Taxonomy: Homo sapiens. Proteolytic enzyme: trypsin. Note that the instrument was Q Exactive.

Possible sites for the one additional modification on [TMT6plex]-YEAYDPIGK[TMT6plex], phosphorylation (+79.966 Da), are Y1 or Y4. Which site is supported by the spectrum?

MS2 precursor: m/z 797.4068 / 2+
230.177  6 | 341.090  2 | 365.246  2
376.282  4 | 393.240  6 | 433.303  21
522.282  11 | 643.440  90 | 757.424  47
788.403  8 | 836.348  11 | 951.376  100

Modified at Y4: [TMT6plex]-YEAY[Phospho]DPIGK[TMT6plex]. Putting the modification on Y4 matches b1 at 393.240 and b2 at 522.282; putting it on Y1 does not.

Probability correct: 99%
Peak labels: b5 = 951.376 | y4 = 643.440 | y2 = 433.303 | b2 = 522.282 | b4 = 836.348 | p-H2O^2 = 788.403 | b1 = 393.240 | y1 = 376.282 | a1 = 365.246